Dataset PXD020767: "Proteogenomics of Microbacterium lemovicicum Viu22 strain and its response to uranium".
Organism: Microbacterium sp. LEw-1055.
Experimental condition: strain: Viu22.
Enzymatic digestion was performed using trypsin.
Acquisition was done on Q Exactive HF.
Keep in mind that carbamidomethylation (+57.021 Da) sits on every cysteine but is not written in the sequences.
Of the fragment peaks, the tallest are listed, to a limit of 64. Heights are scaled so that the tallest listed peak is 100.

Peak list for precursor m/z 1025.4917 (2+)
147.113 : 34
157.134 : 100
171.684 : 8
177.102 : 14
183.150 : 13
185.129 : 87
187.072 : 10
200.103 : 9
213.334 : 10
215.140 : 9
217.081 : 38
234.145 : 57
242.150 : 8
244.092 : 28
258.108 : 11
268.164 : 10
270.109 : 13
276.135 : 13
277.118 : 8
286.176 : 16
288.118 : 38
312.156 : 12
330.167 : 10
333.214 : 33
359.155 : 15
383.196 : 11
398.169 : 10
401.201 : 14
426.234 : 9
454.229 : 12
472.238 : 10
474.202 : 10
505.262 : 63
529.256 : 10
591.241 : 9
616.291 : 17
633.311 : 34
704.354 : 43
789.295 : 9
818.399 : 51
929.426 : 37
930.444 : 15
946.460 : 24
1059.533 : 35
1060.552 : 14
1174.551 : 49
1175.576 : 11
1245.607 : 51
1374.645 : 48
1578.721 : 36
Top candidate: ALTDAGFEADIQNAQGDVSK (confidence 99%)
Modifications: none | Formula: C86H136N24O34 | Theoretical neutral mass: 2048.9651 Da | Error: +1.8 ppm | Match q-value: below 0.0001 | Precursor neutral mass: 2048.969 Da | Order not shown by the fragments: A1-L2, G16-D17
Labelled peaks:
ion	m/z
y1	147.113
y2	234.145
y3	333.214
y5	505.262
y6	633.311
y7	704.354
y8	818.399
y9	946.460
y10	1059.533
y11	1174.551
y12	1245.607
y13	1374.645
y15	1578.721
b2	185.129
b3	286.176
b4	401.201
b5	472.238
b6	529.256
y6-NH3	616.291
y9-NH3	929.426
b3-H2O	268.164
b4-H2O	383.196
b5-H2O	454.229
a2	157.134
int DA	187.072
int AQ	200.103
int LT	215.140
int TD	217.081
int IQ	242.150
int DAG	244.092
int TDA-H2O	270.109
int AGF	276.135
int FE	277.118
int TDA	288.118
int LTD-H2O	312.156
int LTD	330.167
int GDVS	359.155